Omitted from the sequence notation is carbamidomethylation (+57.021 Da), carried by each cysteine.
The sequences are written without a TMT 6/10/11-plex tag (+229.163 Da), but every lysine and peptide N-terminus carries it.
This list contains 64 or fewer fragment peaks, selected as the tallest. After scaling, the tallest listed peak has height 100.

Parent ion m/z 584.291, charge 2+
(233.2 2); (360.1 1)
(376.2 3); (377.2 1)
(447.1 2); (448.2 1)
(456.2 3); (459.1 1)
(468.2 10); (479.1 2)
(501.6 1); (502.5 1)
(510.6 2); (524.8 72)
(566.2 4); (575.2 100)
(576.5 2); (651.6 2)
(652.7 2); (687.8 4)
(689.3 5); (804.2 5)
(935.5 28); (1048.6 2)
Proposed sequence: CLWDMLT
Confidence in the match: secure, 98%
Modifications: only the fixed ones; Molecular formula: C49[13C]4H83N10[15N]O14S2; Calculated monoisotopic mass: 1166.5667 Da; Cleavages seen: 4 of 6; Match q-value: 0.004; From protein: Cysteine-rich and transmembrane domain-containing protein 1 (CYSTM1, Q9H1C7); Specificity: one end was not made by the enzyme
Identified fragments: 233.2 is y2, 575.2 is precursor-H2O++, 689.3 is b3, 804.2 is b4, 935.5 is b5, 1048.6 is b6

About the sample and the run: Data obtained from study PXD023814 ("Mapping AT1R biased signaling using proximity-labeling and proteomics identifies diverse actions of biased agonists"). The sample originates from Homo sapiens. Sample details: material: cells (streptavidin-enriched proximity-labeled proteins); genotype: doxycycline-inducible AT1R-APEX overexpression; extract: biotin-streptavidin enrichment; method: TMT multiplexed labeling, Orbitrap. Digestion enzyme: trypsin. Fragmentation type: CID. MS2 resolution: low (0.5 m/z tolerance).